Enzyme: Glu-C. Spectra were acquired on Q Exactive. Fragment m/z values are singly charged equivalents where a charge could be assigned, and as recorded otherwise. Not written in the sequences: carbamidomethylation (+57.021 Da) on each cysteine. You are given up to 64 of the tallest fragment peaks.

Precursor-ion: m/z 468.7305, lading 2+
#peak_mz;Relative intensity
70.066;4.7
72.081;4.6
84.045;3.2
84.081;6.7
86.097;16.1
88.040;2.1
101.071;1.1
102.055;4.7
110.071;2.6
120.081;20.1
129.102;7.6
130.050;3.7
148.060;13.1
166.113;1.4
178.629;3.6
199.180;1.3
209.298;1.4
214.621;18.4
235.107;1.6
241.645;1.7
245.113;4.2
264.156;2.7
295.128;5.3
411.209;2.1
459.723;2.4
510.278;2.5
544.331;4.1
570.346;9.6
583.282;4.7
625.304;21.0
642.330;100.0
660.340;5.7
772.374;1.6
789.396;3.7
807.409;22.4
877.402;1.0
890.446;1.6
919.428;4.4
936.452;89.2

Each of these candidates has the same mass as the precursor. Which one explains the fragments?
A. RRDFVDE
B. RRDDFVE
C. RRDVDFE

RRDVDFE, listed as C. Matched fragment ions of the b and y series: 2 for A, 2 for B and 5 for C.

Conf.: 0.95
Annotation: 72.081 (imm(V)), 84.045 (imm(E-H2O)), 88.040 (imm(D)), 102.055 (imm(E)), 120.081 (imm(F)), 130.050 (y1-H2O), 148.060 (y1), 264.156 (b4(2+)), 295.128 (y2), 411.209 (b3-NH3), 459.723 (p-H2O(2+)), 510.278 (b4-NH3), 625.304 (b5-NH3), 642.330 (b5), 772.374 (b6-NH3), 789.396 (b6), 936.452 (p)